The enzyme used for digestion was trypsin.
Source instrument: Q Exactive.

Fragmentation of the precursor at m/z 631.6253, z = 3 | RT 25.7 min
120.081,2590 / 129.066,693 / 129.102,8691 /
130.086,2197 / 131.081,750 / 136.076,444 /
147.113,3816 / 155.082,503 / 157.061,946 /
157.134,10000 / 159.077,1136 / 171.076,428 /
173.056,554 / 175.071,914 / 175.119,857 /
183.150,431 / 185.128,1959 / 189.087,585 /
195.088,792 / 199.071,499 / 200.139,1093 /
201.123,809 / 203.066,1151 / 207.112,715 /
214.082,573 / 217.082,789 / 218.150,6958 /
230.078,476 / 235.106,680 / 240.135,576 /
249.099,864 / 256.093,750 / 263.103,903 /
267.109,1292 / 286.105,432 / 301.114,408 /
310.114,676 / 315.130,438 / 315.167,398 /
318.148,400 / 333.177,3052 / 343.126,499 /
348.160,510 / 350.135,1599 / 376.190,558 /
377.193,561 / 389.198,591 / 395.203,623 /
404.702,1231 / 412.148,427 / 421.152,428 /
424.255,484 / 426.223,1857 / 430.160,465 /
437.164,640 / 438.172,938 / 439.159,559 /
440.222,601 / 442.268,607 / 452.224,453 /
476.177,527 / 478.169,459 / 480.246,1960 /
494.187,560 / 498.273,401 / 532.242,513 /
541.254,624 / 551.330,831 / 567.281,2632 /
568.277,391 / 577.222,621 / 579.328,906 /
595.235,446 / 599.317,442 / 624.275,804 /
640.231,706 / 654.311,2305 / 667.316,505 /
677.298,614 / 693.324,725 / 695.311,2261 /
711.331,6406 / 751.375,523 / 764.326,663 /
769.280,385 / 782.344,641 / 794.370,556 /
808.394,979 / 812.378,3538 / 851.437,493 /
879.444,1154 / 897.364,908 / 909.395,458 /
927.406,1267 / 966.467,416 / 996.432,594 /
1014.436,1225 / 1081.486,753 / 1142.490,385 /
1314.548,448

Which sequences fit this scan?
ALKEHGN[Deamidated]GASDTGSSFDAK, 95%

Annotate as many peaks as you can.
120.08: immonium F
129.07: int. GA
129.10: y1-H2O
130.09: y1-NH3
131.08: int. AS-CO
147.11: y1
157.06: int. SS-H2O
157.13: a2
159.08: int. AS
173.06: int. GN[Deamidated]
175.07: int. SS
185.13: b2
189.09: int. DT-CO
195.09: int. HG
199.07: int. DT-H2O
200.14: y2-H2O
201.12: y2-NH3
203.07: int. SD
207.11: int. SF-CO
217.08: int. DT
218.15: y2
230.08: int. GN[Deamidated]G
235.11: int. SF
249.10: int. EH-H2O
263.10: int. FD
267.11: int. EH
301.11: int. GN[Deamidated]GA
310.11: int. HGN[Deamidated]
315.17: y3-H2O
333.18: y3
350.14: int. SFD
376.19: b7^2
377.19: int. KEH-H2O
395.20: int. KEH
404.70: b8^2
424.26: b4-H2O
437.16: int. SSFD
439.16: int. EHGN[Deamidated]
440.22: b9^2
442.27: b4
452.22: int. KEHG
480.25: y4
532.24: b11-H2O^2
541.25: b11^2
551.33: a5
567.28: y5
579.33: b5
654.31: y6
693.32: y7-H2O
711.33: y7
751.38: b7
794.37: y8-H2O
808.39: b8
812.38: y8
909.40: y9-H2O
927.41: y9
966.47: b10
996.43: y10-H2O
1014.44: y10
1081.49: b11
1142.49: y12
1314.55: y14

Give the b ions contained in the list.
b2, b4, b5, b7, b8, b9, b10 and b11.

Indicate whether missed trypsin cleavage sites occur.
1 missed: after K3.

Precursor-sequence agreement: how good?
The expected m/z is 631.6255, making the error -0.4 ppm.